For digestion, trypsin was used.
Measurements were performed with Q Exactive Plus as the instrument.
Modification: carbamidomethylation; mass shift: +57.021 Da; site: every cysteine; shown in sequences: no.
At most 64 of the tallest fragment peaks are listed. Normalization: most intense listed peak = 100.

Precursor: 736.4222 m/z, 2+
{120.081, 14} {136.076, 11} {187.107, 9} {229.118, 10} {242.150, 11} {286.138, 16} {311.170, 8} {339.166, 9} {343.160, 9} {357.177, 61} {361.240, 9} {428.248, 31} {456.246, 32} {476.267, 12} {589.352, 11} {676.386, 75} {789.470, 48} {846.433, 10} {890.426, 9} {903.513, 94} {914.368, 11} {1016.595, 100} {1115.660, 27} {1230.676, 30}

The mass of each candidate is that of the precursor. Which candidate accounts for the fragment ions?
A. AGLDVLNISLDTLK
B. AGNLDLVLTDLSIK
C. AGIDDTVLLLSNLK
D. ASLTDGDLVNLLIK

Answer: A
Matches (b and y ions) = 12 for A, 2 for B, 4 for C and 0 for D.

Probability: 0.99
Explained peaks: 361.240 y3 | 476.267 y4 | 589.352 y5 | 676.386 y6 | 789.470 y7 | 903.513 y8 | 1016.595 y9 | 1115.660 y10 | 1230.676 y11 | 242.150 b3 | 357.177 b4 | 456.246 b5 | 339.166 b4-18 | 428.248 a5 | 229.118 internal LD | 286.138 internal GLD